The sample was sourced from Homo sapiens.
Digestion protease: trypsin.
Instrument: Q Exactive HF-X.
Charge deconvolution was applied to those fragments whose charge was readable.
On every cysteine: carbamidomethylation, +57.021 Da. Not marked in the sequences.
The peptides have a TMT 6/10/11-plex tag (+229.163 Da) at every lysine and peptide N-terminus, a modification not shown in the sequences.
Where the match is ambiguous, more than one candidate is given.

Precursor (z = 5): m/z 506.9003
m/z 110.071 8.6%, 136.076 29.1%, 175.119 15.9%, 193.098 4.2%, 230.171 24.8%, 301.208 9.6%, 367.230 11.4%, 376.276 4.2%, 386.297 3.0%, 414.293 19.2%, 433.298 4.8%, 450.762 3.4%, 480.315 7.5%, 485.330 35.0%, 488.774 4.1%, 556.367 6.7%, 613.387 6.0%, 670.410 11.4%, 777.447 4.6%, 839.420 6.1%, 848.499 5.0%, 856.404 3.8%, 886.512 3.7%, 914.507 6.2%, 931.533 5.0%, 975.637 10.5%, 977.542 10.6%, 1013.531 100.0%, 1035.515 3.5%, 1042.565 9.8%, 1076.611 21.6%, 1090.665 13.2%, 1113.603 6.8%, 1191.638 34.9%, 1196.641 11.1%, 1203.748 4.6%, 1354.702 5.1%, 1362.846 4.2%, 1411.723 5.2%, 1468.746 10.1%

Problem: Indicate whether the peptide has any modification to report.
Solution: The answer is no.

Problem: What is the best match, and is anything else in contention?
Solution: HIPEAHQATLLDGKQGK - firm, 99%

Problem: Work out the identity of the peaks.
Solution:
376.276 y1 +K
433.298 y2 +G
975.637 y5 +GKQ
1090.665 y6 +D
1203.748 y7 +L
367.230 b1 +H
480.315 b2 +I
777.447 b5 +PEA
914.507 b6 +H
1042.565 b7 +Q
1113.603 b8 +A
1196.641 b9-18
886.512 a6
110.071 H immonium
230.171 tag ion

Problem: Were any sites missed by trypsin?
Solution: The number of missed sites is 1: after K14.

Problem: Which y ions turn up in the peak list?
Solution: y1, y2, y5, y6 and y7.